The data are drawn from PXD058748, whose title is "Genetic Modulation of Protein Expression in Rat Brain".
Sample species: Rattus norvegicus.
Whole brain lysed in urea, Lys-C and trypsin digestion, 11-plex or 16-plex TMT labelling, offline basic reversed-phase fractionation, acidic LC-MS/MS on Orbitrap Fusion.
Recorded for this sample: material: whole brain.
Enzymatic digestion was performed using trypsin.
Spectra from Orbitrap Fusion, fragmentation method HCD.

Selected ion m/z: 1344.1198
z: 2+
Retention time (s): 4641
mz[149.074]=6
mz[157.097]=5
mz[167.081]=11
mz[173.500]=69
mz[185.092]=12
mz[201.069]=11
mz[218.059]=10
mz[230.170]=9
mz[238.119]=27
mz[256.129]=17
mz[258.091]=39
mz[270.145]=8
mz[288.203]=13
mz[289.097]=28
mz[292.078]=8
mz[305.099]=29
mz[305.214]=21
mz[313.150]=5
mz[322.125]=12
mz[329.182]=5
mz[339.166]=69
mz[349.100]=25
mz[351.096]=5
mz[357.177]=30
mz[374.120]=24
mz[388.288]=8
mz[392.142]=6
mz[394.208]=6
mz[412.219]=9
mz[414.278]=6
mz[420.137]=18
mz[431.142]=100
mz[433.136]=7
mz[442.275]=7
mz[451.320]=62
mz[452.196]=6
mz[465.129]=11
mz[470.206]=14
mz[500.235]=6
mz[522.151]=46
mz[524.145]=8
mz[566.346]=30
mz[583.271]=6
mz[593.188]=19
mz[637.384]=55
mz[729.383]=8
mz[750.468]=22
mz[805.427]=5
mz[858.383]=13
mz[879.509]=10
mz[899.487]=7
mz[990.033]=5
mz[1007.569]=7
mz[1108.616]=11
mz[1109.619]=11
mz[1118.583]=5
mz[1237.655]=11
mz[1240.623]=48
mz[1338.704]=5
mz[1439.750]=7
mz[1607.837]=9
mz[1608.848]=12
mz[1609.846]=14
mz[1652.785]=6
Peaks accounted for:
238.119 → internal APS-H2O
256.129 → internal APS
270.145 → internal PAT
289.097 → internal C[Carbamidomethyl]GA
305.099 → b2+
305.214 → cleaved tag
313.150 → internal GAPS
349.100 → internal MC[Carbamidomethyl]G
357.177 → internal PSAT
420.137 → internal MC[Carbamidomethyl]GA
451.320 → y1+
465.129 → b3+
500.235 → internal PATTE
522.151 → b4+
566.346 → y2+
593.188 → b5+
637.384 → y3+
750.468 → y4+
879.509 → y5+
1007.569 → y6+
1108.616 → y7+
1109.619 → y7+ isotope
1237.655 → y8+
1338.704 → y9+
1439.750 → y10+
1607.837 → y12+
1608.848 → y12+ isotope
1609.846 → y12+ 2nd isotope
Best hit: [Acetyl]-MMC[Carbamidomethyl]GAPSATMPATTETQEIADK[TMTpro]
Probability correct: 0.99
PTMs: acetylation on the N-terminus, carbamidomethylation on C3 and a TMTpro tag on K22 | Molecular formula: C104[13C]7H184N26[15N]2O40S4 | Share of listed intensity explained: 49% | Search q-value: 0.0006 | Organism: Rattus norvegicus | Order not fixed by the main ion series: M1-M2, P6-M10, P11-A12